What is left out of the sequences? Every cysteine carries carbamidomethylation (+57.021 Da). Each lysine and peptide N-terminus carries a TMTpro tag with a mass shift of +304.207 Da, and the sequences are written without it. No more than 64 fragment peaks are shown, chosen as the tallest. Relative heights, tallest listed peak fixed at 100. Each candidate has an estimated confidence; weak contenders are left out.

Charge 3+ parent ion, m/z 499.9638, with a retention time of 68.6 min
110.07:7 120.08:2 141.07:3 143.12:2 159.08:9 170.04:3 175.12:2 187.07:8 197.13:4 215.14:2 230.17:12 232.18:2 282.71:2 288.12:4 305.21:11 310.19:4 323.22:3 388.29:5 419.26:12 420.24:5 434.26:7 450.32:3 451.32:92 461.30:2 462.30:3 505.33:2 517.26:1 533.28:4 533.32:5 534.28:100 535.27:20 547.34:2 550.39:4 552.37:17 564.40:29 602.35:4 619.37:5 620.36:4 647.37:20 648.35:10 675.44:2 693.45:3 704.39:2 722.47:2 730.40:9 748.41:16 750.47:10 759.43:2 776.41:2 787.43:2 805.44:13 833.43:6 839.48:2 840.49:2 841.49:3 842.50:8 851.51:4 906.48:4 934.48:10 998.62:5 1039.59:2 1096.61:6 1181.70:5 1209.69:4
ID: NDITGELK (prob. 99%)
Chemical formula: C53[13C]14H114N12[15N]4O21
Theoretical neutral mass: 1496.8696 Da
Error: +0.0 ppm
Backbone bonds with an ion: 7 of 7
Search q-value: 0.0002
Source protein: NAD(P)H dehydrogenase [quinone] 1 (Nqo1, Q64669)
Position in protein: 54-61
Precursor neutral mass: 1496.870 Da
Residues whose order the peaks leave open: none
Fragment annotation: internal TG-H2O = 141.07, internal TG = 159.08, internal GE = 187.07, internal IT-H2O = 197.13, internal IT = 215.14, y2^2+ = 282.71, internal TGE = 288.12, cleaved tag = 305.21, b1 = 419.26, y1 = 451.32, b2-NH3 = 517.26, b2 = 534.28, y2 = 564.40, a3 = 619.37, b3 = 647.37, y3-H2O = 675.44, y3 = 693.45, b4-H2O = 730.40, b4 = 748.41, y4 = 750.47, b5-H2O = 787.43, b5 = 805.44, y5 = 851.51, a6 = 906.48, b6 = 934.48

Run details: This one is from Mus musculus. Experimental condition: material: chondrocytes; extract: total protein (unenriched); fraction: 12. Proteins were proteolysed with trypsin. The instrument used was Orbitrap Fusion Lumos.